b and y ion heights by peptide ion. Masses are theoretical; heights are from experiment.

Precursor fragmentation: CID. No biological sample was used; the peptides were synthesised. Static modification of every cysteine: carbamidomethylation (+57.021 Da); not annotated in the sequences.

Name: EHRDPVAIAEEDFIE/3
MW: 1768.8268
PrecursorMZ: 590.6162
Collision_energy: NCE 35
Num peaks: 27
212.1086 1 b3(2+)
261.1445 3 y2
267.1088 1 b2
269.6221 1 b4(2+)
367.6826 1 b6(2+)
403.2012 1 b7(2+)
408.2129 1 y3
459.7432 2 b8(2+)
495.2618 1 b9(2+)
538.2368 1 b4
559.7831 2 b10(2+)
624.3044 1 b11(2+)
635.2896 1 b5
652.2825 1 y5
681.8179 2 b12(2+)
734.3580 1 b6
752.3699 1 y13(2+)
755.3521 26 b13(2+)
781.3250 1 y6
805.3951 1 b7
811.8941 100 b14(2+)
852.3622 1 y7
918.4792 1 b8
965.4462 1 y8
989.5163 1 b9
1036.4833 1 y9
1362.6284 1 b12

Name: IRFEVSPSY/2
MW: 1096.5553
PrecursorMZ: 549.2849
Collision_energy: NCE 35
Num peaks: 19
182.0812 10 y1
269.1132 7 y2
270.1924 6 b2
323.1896 1 b5(2+)
366.1660 80 y3
415.2320 10 b7(2+)
417.2609 2 b3
453.1980 67 y4
458.7480 16 b8(2+)
492.7429 1 y8(2+)
546.3035 1 b4
552.2664 1 y5
645.3719 77 b5
681.3090 1 y6
732.4039 100 b6
828.3774 6 y7
829.4567 3 b7
916.4887 28 b8
984.4785 1 y8

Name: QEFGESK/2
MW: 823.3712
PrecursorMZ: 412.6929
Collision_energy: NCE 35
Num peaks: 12
147.1128 16 y1
234.1448 100 y2
258.1085 12 b2
284.1423 47 y5(2+)
363.1874 21 y3
405.1768 11 b3
420.2089 65 y4
462.1983 5 b4
567.2773 53 y5
591.2409 22 b5
678.2729 9 b6
696.3199 3 y6

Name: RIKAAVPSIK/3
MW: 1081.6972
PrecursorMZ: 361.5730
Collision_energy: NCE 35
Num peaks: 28
147.1128 7 y1
174.1181 1 y3(2+)
199.6473 1 b3(2+)
222.6445 27 y4(2+)
235.1659 10 b4(2+)
260.1969 2 y2
270.1924 16 b2
270.6844 16 b5(2+)
272.1787 4 y5(2+)
320.2187 47 b6(2+)
343.2158 5 y7(2+)
347.2289 5 y3
368.7451 1 b7(2+)
398.2874 32 b3
407.2633 1 y8(2+)
412.2610 5 b8(2+)
444.2816 100 y4
463.8053 1 y9(2+)
468.8031 32 b9(2+)
469.3245 32 b4
540.3616 4 b5
543.3501 11 y5
614.3872 7 y6
639.4301 10 b6
685.4243 3 y7
736.4828 1 b7
813.5193 1 y8
823.5148 1 b8

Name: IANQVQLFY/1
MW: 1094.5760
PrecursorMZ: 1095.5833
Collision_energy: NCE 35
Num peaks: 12
329.1496 1 y2
427.2299 3 b4
442.2336 1 y3
526.2984 11 b5
570.2922 9 y4
654.3569 21 b6
669.3607 3 y5
767.4410 61 b7
797.4192 3 y6
911.4622 5 y7
914.5094 100 b8
982.4993 1 y8

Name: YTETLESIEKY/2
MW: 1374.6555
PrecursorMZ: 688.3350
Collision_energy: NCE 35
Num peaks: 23
265.1183 28 b2
310.1761 34 y2
394.1609 11 b3
439.2187 34 y3
441.2344 3 y7(2+)
491.7582 1 y8(2+)
495.2086 13 b4
552.3028 32 y4
556.2795 8 y9(2+)
597.7981 81 b10(2+)
606.8033 13 y10(2+)
608.2926 32 b5
639.3348 83 y5
737.3352 67 b6
768.3774 100 y6
824.3672 18 b7
881.4615 42 y7
937.4513 28 b8
982.5092 62 y8
1066.4939 81 b9
1111.5518 94 y9
1194.5889 62 b10
1212.5994 5 y10

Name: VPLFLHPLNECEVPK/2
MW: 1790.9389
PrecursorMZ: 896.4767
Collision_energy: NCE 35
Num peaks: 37
310.2125 1 b3
343.2340 2 y3
402.7420 2 b7(2+)
457.2809 5 b4
459.2840 1 b8(2+)
472.2766 5 y4
516.3055 1 b9(2+)
543.2684 2 y9(2+)
570.3650 10 b5
580.8268 2 b10(2+)
611.7979 5 y10(2+)
632.3073 5 y5
660.8421 2 b11(2+)
668.3399 2 y11(2+)
707.4239 51 b6
725.3634 10 b12(2+)
741.8741 21 y12(2+)
761.3498 14 y6
774.8976 8 b13(2+)
798.4161 7 y13(2+)
804.4767 2 b7
823.4240 3 b14(2+)
846.9425 15 y14(2+)
875.3928 4 y7
917.5607 3 b8
988.4768 4 y8
1031.6036 3 b9
1085.5295 100 y9
1160.6462 5 b10
1222.5885 43 y10
1320.6769 2 b11
1335.6726 11 y11
1449.7195 13 b12
1482.7410 7 y12
1548.7880 62 b13
1595.8251 3 y13
1645.8407 1 b14

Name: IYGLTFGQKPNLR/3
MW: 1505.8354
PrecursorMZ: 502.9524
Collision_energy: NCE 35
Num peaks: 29
175.1190 1 y1
201.6266 1 y3(2+)
250.1530 2 y4(2+)
277.1547 7 b2
288.2030 1 y2
314.2005 1 y5(2+)
334.1761 1 b3
378.2298 1 y6(2+)
402.2459 1 y3
406.7405 1 y7(2+)
447.2602 1 b4
480.2747 2 y8(2+)
499.2987 1 y4
530.7985 6 y9(2+)
548.3079 1 b5
553.3057 1 b10(2+)
587.3406 2 y10(2+)
610.3271 1 b11(2+)
615.8513 100 y11(2+)
627.3937 1 y5
666.8691 1 b12(2+)
695.3763 1 b6
697.3830 21 y12(2+)
752.3978 1 b7
755.4523 1 y6
812.4737 1 y7
880.4564 1 b8
1008.5513 1 b9
1219.6470 1 b11

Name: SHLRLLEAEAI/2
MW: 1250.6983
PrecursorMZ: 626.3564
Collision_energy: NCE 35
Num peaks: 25
203.1390 2 y2
225.0982 2 b2
304.1874 1 b5(2+)
332.1816 1 y3
338.1823 1 b3
360.7294 1 b6(2+)
403.2187 2 y4
425.2507 3 b7(2+)
460.7693 7 b8(2+)
494.2834 2 b4
514.3110 1 y9(2+)
525.2905 48 b9(2+)
532.2613 3 y5
560.8091 100 b10(2+)
607.3674 3 b5
645.3454 1 y6
720.4515 10 b6
758.4294 1 y7
849.4941 10 b7
914.5306 1 y8
920.5312 7 b8
1027.6146 3 y9
1049.5739 7 b9
1120.6110 2 b10
1164.6736 1 y10